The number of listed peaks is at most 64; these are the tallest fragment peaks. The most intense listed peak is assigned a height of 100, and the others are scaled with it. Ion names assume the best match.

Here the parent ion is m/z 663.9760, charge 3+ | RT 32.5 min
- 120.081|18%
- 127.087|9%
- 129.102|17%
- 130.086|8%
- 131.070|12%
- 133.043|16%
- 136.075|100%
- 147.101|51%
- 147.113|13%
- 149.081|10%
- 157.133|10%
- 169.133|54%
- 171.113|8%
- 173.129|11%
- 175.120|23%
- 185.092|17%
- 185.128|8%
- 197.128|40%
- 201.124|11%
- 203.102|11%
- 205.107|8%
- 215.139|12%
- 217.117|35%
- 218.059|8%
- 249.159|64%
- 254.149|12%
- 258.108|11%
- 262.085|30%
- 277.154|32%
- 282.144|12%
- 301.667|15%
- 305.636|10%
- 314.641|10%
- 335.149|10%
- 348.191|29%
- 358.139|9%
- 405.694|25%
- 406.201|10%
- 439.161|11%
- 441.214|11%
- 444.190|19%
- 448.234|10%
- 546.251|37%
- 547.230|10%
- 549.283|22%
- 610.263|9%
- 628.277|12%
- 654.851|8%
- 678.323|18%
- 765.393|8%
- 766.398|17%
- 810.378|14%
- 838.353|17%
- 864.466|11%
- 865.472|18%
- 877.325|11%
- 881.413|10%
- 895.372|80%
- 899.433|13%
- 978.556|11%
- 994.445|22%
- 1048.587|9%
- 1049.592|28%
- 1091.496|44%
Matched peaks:
y1 +R 175.12
y2 +C(+57.02) 335.15
y3 +I 448.23
y4 +T 549.28
y5 +E 678.32
y6 +C(+57.02) 838.35
y7 +G 895.37
y8 +V 994.45
y9 +P 1091.50
y9++ 546.25
b2 +PV 197.13
b4 +SC(+57.02) 444.19
b6 +PS 628.28
b9 +LSA 899.43
b6-H2O 610.26
b8-H2O 810.38
b9-H2O 881.41
a2 169.13
internal PVG 254.15
imm. C(cam) 133.04
First choice: PVSC(+57.02)PSLSAPVGC(+57.02)ETIC(+57.02)R
Reliability: very high, 99%
Precursor error: -2.8 ppm
Bonds covered: 12 of 17
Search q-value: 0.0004
Precursor neutral mass: 1988.906 Da
Termini: one end was not made by the enzyme

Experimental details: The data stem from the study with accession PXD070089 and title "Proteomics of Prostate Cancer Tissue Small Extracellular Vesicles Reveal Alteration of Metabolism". Species of origin: Mus musculus. Recorded for this sample: material: prostate tissue small extracellular vesicles; extract: ultracentrifugation with iodixanol density cushion. Protease for the digest: trypsin. Mass spectrometer: Q Exactive HF. Fragmentation method: HCD.